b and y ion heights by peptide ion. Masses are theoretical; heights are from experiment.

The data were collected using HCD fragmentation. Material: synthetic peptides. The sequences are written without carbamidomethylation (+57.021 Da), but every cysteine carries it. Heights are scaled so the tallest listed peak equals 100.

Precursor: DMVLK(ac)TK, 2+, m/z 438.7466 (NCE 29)
    147.113:16 y(1)
    247.075:81 b(2)
    248.160:28 y(2)
    315.713:5 y(5)^2+
    346.143:10 b(3)
    418.266:60 y(3)
    531.350:100 y(4)
    630.419:97 y(5)

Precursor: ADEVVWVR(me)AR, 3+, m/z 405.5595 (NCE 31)
    175.119:12 y(1)
    187.071:23 b(2)
    246.156:5 y(2)
    316.114:6 b(3)
    351.214:22 y(5)^2+
    400.748:68 y(6)^2+
    416.273:1 y(3)
    450.282:72 y(7)^2+
    514.804:100 y(8)^2+
    572.317:72 y(9)^2+
    701.421:9 y(5)
    800.489:5 y(6)

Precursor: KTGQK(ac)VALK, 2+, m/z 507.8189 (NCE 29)
    147.113:54 y(1)
    230.150:10 b(2)
    260.197:18 y(2)
    293.171:4 b(5)^2+
    331.234:17 y(3)
    342.706:7 b(6)^2+
    378.224:8 b(7)^2+
    430.302:7 y(4)
    443.771:7 y(8)^2+
    585.336:7 b(5)
    600.408:11 y(5)
    684.404:15 b(6)
    728.466:4 y(6)
    755.441:34 b(7)
    785.488:63 y(7)
    868.525:44 b(8)
    886.536:100 y(8)

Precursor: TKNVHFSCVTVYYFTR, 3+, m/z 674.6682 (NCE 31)
    175.119:19 y(1)
    230.150:10 b(2)
    276.167:7 y(2)
    344.193:3 b(3)
    375.184:3 y(5)^2+
    407.714:3 b(7)^2+
    423.235:22 y(3)
    443.261:3 b(4)
    487.729:14 b(8)^2+
    537.263:9 b(9)^2+
    580.320:11 b(5)
    586.298:52 y(4)
    587.787:13 b(10)^2+
    637.322:7 b(11)^2+
    648.308:3 y(10)^2+
    727.389:9 b(6)
    749.362:100 y(5)
    790.372:7 y(12)^2+
    800.385:3 b(13)^2+
    814.421:5 b(7)
    839.906:4 y(13)^2+
    848.430:41 y(6)
    896.927:3 y(14)^2+
    949.478:53 y(7)
    974.451:11 b(8)
    1048.546:9 y(8)
    1073.520:8 b(9)
    1174.567:5 b(10)
    1208.577:3 y(9)
    1295.609:5 y(10)
    1442.677:3 y(11)

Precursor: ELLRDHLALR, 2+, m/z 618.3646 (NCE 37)
    175.119:85 y(1)
    243.134:21 b(2)
    288.203:8 y(2)
    356.218:4 b(3)
    359.240:19 y(3)
    382.706:25 b(6)^2+
    439.248:20 b(7)^2+
    440.759:6 y(7)^2+
    472.324:11 y(4)
    474.767:16 b(8)^2+
    497.301:4 y(8)^2+
    512.319:6 b(4)
    553.843:23 y(9)^2+
    609.383:100 y(5)
    627.346:43 b(5)
    724.410:24 y(6)
    764.405:28 b(6)
    877.489:10 b(7)
    948.526:13 b(8)
    1061.610:22 b(9)

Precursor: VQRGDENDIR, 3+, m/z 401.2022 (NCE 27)
    175.119:14 y(1)
    228.134:3 b(2)
    278.646:4 b(5)^2+
    288.203:27 y(2)
    343.167:2 b(6)^2+
    384.235:2 b(3)
    400.188:2 b(7)^2+
    403.230:17 y(3)
    487.736:38 y(8)^2+
    517.273:14 y(4)
    551.765:100 y(9)^2+
    556.284:11 b(5)
    646.315:5 y(5)
    685.326:8 b(6)
    761.342:2 y(6)
    818.364:3 y(7)

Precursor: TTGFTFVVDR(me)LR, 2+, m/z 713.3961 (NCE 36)
    175.119:66 y(1)
    203.103:64 b(2)
    260.124:45 b(3)
    288.203:26 y(2)
    407.193:23 b(4)
    458.320:100 y(3)
    459.780:25 y(7)^2+
    508.240:8 b(5)
    510.303:27 y(8)^2+
    573.347:5 y(4)
    583.838:23 y(9)^2+
    612.348:48 y(10)^2+
    662.872:43 y(11)^2+
    672.415:9 y(5)
    771.484:19 y(6)
    918.552:18 y(7)
    968.472:7 b(9)
    1019.600:25 y(8)
    1138.589:10 b(10)
    1223.690:30 y(10)
    1251.673:9 b(11)

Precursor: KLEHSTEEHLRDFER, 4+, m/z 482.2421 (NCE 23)
    175.119:5 y(1)
    254.648:11 b(4)^2+
    298.164:9 b(5)^2+
    367.853:1 y(8)^3+
    413.209:2 b(7)^2+
    418.225:2 y(6)^2+
    444.549:6 y(10)^3+
    451.230:3 y(3)
    473.560:25 y(11)^3+
    477.730:100 b(8)^2+
    486.754:9 y(7)^2+
    508.288:11 b(4)
    519.246:12 y(12)^3+
    551.275:9 y(8)^2+
    562.261:12 y(13)^3+
    584.616:7 b(14)^3+
    599.955:44 y(14)^3+
    615.797:22 y(9)^2+
    666.321:28 y(10)^2+
    709.837:20 y(11)^2+

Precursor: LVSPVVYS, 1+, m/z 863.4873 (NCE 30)
    213.160:34 b(2)
    269.113:20 y(2)
    300.192:35 b(3)
    368.182:16 y(3)
    397.245:29 b(4)
    496.313:100 b(5)
    564.303:69 y(5)
    595.381:43 b(6)
    651.335:16 y(6)